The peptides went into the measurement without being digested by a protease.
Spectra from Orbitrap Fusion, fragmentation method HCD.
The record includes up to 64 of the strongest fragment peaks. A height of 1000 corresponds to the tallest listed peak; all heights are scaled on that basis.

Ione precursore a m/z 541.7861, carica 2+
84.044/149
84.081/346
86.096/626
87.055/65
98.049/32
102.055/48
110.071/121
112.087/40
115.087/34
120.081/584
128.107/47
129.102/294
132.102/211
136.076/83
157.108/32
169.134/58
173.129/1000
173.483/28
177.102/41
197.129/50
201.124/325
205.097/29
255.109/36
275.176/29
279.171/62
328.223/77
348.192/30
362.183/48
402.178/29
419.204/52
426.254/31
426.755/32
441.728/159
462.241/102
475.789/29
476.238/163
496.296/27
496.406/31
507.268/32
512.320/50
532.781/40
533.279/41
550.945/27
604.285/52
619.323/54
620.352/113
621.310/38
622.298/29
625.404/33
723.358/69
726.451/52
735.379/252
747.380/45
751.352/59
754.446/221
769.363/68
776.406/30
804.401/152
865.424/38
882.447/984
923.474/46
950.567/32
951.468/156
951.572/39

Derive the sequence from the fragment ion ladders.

Given a precursor m/z of 541.7861 and a charge of 2+, the neutral mass equals 1081.558 Da.

Beginning at water plus a proton (19.018), read the y ions from the C-terminus:
y1 132.102: +113.084 = L/I
y2 279.171: +147.069 = F
y? 620.352: +341.181 = unidentified residues
y? 735.379: +115.027 = D
y? 882.447: +147.068 = F
Taking the last y ion from MH+ leaves 200.12 = a gap, perhaps L/I + S, or T + V

b-ion series, N-terminus onward, starting at 1.007 (a proton):
b2 201.124: +200.117 = a gap, perhaps L/I + S, or T + V
b3 348.192: +147.068 = F
b5 619.323: +271.131 = a gap, perhaps D + R
b6 747.380: +128.057 = Q
b7 804.401: +57.021 = G
b8 951.468: +147.067 = F
How far from the last b ion to MH+ minus water? 113.09 = L/I

Across the two ladders, b 619.323 to the complement of y 620.352: 156.10 = R

These steps get as far as [gap 200.117]FDRQGFL, leaving the gaps open. L is written for L/I.

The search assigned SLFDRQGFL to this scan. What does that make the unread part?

200.117: SL, 200.116 by calculation
Its calculated mass is 1081.556 Da, and the precursor gives 1081.558.

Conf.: 99%
Explained peaks: 84.04 imm(Q-NH3); 86.10 imm(L/I); 112.09 imm(R-NH3); 120.08 imm(F); 132.10 y1; 173.13 a2; 177.10 internal-GF-CO; 201.12 b2; 205.10 internal-GF; 279.17 y2; 348.19 b3; 419.20 internal-FDR; 441.73 y7++; 476.24 b8++; 532.78 parent-H2O++; 533.28 parent-H2O++ isotope; 619.32 b5; 620.35 y5; 735.38 y6; 747.38 b6; 776.41 a7; 804.40 b7; 865.42 y7-NH3; 882.45 y7; 923.47 a8; 951.47 b8